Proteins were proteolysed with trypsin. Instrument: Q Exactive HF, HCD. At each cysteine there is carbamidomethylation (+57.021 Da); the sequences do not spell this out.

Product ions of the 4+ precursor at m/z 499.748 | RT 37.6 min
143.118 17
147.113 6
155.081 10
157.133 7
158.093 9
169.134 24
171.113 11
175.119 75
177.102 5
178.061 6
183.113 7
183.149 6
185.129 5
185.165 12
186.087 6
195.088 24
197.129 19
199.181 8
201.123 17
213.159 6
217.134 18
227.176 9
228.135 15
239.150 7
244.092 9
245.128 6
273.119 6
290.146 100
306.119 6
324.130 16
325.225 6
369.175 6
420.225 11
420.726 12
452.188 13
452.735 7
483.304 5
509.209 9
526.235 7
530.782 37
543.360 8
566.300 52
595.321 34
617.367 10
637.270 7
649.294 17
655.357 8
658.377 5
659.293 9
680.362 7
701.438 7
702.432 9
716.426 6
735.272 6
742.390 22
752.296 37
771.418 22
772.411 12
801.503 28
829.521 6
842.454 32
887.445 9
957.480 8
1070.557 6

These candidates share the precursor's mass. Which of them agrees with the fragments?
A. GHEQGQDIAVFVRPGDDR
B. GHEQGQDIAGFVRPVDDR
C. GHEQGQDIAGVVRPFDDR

C - GHEQGQDIAGVVRPFDDR. b and y ions matched in the spectrum: 11 for A, 11 for B and 13 for C.

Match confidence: firm
Peak identities: 157.133 -> internal-IA-CO, 158.093 -> y1-NH3, 175.119 -> y1, 185.129 -> internal-IA, 186.087 -> internal-QG, 195.088 -> b2, 217.134 -> internal-PF-CO, 228.135 -> internal-AGV, 244.092 -> internal-QD, 245.128 -> internal-PF, 273.119 -> y2-NH3, 290.146 -> y2, 306.119 -> b3-H2O, 324.130 -> b3, 452.188 -> b4, 452.735 -> y7(2+), 509.209 -> b5, 530.782 -> y9(2+), 566.300 -> y10(2+), 637.270 -> b6, 649.294 -> y5, 680.362 -> y12(2+), 735.272 -> b7-NH3, 752.296 -> b7, 887.445 -> y7-NH3